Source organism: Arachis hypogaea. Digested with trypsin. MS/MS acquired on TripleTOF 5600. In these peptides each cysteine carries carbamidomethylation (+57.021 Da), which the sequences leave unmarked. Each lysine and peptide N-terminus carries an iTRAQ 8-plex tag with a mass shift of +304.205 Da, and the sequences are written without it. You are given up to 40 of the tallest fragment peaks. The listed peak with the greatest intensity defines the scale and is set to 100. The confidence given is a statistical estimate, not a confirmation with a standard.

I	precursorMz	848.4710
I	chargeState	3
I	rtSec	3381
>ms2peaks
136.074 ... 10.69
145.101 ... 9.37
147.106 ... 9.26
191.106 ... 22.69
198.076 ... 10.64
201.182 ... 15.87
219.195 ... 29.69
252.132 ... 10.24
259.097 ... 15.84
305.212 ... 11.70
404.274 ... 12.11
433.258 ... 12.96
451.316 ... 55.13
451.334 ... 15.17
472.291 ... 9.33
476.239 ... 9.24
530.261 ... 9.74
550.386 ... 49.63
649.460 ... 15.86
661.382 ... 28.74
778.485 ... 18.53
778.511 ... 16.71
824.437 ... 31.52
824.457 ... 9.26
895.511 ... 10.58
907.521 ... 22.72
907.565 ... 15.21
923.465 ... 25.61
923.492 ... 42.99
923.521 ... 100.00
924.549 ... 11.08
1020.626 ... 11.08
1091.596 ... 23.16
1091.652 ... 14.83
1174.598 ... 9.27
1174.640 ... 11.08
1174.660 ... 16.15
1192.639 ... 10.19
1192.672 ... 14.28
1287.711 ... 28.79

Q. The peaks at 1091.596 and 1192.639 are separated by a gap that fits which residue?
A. Delta = 101.043; match: threonine (T) (residue mass 101.048).

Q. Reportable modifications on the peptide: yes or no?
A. Yes. Reportable: oxidation on M10.

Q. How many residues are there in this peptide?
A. It contains 17 residues.

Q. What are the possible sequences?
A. QLDYVPATIM(ox)ALEEVVK - very strong

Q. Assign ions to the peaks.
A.
* 136.074 = imm. Y
* 305.212 = intact tag
* 451.316 = y1
* 530.261 = int. PATIM(ox)
* 550.386 = y2
* 649.460 = y3
* 661.382 = b3
* 778.485 = y4
* 824.437 = b4
* 895.511 = a5
* 907.521 = y5
* 923.521 = b5
* 1020.626 = y6
* 1091.596 = b7
* 1091.652 = y7
* 1174.640 = b8-H2O
* 1192.639 = b8
* 1287.711 = b9-H2O

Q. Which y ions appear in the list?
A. y1, y2, y3, y4, y5, y6 and y7.

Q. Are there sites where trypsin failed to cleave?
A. Missed sites: 0.

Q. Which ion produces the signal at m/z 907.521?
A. m/z 907.521 is due to y5, that is, the last 5 residues (EEVVK), charge 1+.

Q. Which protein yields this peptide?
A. (S)-2-hydroxy-acid oxidase (Ahy_B03g061888, A0A444ZSC4), residues 348 to 364 (not unique: other genes encoding it, 1).